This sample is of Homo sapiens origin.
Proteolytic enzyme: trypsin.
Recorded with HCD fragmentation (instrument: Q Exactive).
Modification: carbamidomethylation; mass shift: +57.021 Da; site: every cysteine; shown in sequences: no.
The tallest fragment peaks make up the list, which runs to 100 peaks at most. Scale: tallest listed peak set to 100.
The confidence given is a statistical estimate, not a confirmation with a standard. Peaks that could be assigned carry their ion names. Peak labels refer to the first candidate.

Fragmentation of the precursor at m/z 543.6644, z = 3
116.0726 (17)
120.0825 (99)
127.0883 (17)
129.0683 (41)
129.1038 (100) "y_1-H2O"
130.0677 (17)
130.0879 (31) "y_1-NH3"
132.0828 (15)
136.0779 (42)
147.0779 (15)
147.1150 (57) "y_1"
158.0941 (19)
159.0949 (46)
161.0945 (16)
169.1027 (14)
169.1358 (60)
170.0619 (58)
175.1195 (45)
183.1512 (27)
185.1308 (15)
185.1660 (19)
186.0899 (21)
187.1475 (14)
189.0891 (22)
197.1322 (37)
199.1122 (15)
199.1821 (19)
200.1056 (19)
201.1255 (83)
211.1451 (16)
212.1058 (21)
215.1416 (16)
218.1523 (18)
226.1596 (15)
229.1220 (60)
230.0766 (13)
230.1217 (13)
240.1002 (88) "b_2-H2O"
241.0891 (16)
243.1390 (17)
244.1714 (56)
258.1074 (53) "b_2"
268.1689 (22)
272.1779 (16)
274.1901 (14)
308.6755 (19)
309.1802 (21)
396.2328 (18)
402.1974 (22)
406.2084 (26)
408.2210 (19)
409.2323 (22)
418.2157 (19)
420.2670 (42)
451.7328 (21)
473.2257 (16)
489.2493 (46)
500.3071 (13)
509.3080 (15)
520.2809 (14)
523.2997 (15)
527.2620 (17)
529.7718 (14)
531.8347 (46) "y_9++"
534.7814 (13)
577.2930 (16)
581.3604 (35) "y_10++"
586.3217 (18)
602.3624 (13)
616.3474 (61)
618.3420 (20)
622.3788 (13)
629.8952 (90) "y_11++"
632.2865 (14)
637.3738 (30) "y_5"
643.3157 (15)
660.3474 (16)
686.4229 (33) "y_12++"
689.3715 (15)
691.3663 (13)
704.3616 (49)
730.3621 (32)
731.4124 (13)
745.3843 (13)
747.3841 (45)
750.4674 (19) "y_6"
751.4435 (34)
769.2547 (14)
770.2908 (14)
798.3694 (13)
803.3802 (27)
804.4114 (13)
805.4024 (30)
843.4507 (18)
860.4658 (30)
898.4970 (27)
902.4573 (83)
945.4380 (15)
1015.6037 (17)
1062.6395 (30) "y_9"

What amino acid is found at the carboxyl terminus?
Lysine, symbol K.

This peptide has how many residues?
It has 14 residues.

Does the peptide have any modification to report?
None to report.

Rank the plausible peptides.
EQLPVAQIIHQKPK
Est. probability: 99%